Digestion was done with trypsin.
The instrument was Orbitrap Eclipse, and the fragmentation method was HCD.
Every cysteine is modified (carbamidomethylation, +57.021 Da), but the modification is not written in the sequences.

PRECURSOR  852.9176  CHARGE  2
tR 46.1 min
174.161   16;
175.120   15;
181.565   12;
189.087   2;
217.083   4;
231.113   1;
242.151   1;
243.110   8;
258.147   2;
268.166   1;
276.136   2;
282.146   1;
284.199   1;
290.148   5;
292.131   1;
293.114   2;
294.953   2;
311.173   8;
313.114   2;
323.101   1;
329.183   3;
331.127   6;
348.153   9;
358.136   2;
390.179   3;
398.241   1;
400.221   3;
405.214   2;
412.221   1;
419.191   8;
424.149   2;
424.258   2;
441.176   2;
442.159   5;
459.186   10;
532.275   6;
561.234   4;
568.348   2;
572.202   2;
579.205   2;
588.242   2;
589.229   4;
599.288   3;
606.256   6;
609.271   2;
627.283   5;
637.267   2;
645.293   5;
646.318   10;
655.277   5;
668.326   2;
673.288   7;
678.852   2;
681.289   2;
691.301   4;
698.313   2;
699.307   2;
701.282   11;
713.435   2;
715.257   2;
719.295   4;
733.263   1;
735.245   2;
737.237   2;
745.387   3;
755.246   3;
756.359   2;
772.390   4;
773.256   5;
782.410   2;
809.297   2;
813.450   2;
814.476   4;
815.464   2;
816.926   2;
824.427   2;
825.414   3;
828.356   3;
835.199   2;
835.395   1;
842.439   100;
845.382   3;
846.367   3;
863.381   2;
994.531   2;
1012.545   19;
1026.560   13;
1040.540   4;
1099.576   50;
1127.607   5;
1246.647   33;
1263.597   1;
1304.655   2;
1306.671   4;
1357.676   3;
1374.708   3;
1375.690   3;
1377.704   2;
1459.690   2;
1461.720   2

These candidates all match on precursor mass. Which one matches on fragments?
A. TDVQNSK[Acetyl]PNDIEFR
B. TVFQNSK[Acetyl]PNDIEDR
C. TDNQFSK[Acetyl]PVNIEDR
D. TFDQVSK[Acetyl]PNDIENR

C - TDNQFSK[Acetyl]PVNIEDR. b and y ions matched in the spectrum: 3 for A, 4 for B, 15 for C and 2 for D.

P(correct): 99%
Peaks accounted for:
- 175.120: y1
- 189.087: a2
- 217.083: b2
- 243.110: int NQ
- 258.147: int SK[Acetyl]
- 268.166: int K[Acetyl]P
- 276.136: int QF
- 290.148: y2
- 311.173: int PVN
- 313.114: b3-H2O
- 331.127: b3
- 358.136: int DNQ
- 390.179: int NQF
- 405.214: int FSK[Acetyl]
- 419.191: y3
- 424.258: int PVNI
- 441.176: b4-H2O
- 442.159: b4-NH3
- 459.186: b4
- 532.275: y4
- 588.242: b5-H2O
- 589.229: b5-NH3
- 606.256: b5
- 646.318: y5
- 668.326: int PVNIED
- 678.852: y11-H2O 2+
- 745.387: y6
- 824.427: y7-H2O
- 825.414: y7-NH3
- 842.439: y7
- 845.382: b7-H2O
- 846.367: b7-NH3
- 994.531: y8-H2O
- 1012.545: y8
- 1099.576: y9
- 1246.647: y10
- 1357.676: y11-NH3
- 1374.708: y11